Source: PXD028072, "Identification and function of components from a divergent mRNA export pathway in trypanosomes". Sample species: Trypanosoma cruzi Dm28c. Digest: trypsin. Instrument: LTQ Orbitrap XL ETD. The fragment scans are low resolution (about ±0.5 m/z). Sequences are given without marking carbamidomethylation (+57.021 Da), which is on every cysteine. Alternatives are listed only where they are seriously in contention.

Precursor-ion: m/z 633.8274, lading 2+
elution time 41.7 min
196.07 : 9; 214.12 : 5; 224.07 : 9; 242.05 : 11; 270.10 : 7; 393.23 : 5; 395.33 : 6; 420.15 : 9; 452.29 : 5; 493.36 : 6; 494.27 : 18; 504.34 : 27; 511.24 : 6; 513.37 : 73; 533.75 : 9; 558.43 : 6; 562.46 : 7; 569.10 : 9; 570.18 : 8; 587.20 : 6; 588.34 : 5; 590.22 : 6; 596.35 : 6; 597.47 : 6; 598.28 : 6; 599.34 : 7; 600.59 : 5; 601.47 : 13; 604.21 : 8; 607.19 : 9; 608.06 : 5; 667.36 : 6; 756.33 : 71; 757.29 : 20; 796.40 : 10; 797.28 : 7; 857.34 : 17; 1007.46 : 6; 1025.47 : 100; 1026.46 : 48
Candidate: QLPATPTYYGR
Estimated confidence: 99%
Elemental formula: C58H87N15O17
Monoisotopic mass: 1265.6404 Da
Matched intensity: 73%
Backbone bonds with an ion: 5 of 10
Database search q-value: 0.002
Neutral mass: 1265.640 Da
Residues whose order the peaks leave open: Q1-L2, P3-A4, P6-T7, Y9-R11
Assigned peaks: y3 (395.33), y4 (558.43), y6 (756.33), y7 (857.34), y9 (1025.47), y9^2 (513.37), b2 (242.05), b5 (511.24), y7-H2O^2 (420.15), y9-H2O^2 (504.34), b2-H2O (224.07), b4-NH3 (393.23), b5-H2O (493.36), b5-NH3 (494.27), b6-H2O (590.22), y6 isotope (757.29), y9 isotope (1026.46)